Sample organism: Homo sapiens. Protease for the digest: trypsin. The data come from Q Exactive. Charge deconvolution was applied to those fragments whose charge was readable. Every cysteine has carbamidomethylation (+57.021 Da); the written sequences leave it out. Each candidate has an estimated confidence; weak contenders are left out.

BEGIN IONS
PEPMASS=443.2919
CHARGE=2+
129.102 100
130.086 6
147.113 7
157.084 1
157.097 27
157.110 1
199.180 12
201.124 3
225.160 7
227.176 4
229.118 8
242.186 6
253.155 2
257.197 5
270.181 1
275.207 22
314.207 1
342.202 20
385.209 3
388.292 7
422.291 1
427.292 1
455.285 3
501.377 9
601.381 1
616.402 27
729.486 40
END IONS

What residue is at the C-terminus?
Lysine (K)

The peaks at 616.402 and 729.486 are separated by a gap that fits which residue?
The peaks are 113.084 apart, matching leucine or isoleucine (L/I) with residue mass 113.084.

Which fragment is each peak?
147.113: y1
275.207: y2
388.292: y3
501.377: y4
616.402: y5
729.486: y6
157.097: b1
270.181: b2
385.209: b3
130.086: y1-NH3
257.197: y2-H2O
129.102: a1
242.186: a2
199.180: internal LI-CO
201.124: internal LD-CO
227.176: internal LI
229.118: internal LD
342.202: internal LDL
455.285: internal LDLI

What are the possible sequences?
1. (carb)-ILDLIKK (confidence 0.85)
2. none of these (confidence 0.15)

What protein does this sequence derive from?
Probable ATP-dependent RNA helicase DDX6 (DDX6, P26196), residues 226 to 232 (not unique: other genes encoding it, 2).

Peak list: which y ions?
y1, y2, y3, y4, y5 and y6.